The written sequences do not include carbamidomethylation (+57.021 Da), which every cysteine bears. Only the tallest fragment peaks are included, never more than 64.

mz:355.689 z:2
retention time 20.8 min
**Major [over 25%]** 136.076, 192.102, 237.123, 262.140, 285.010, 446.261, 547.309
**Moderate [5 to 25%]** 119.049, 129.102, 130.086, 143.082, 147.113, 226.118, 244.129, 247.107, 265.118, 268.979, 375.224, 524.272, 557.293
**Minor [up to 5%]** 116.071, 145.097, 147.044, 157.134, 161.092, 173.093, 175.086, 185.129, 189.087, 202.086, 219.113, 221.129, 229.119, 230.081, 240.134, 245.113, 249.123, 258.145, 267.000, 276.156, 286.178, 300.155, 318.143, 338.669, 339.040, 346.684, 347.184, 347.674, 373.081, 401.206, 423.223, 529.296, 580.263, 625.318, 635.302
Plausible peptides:
1. YTALDK (99%)
Intensity explained: 65%
Bond coverage: 5 of 5
Observed mass: 709.363 Da
Marked peaks: 136.076 imm Y | 446.261 y4 | 547.309 y5 | 237.123 a2 | 262.140 y2 | 147.113 y1 | 265.118 b2 | 375.224 y3 | 129.102 y1-H2O | 130.086 y1-NH3 | 247.107 b2-H2O | 244.129 y2-H2O | 529.296 y5-H2O | 401.206 int(TALD) | 173.093 int(TA) | 318.143 b3-H2O | 157.134 int(AL-CO) | 300.155 int(ALD) | 185.129 int(AL) | 145.097 int(TA-CO) | 245.113 y2-NH3 | 229.119 int(LD) | 286.178 int(TAL) | 346.684 precursor-H2O 2+

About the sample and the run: This sample is of Homo sapiens origin. The protease used was trypsin. Acquired with HCD fragmentation.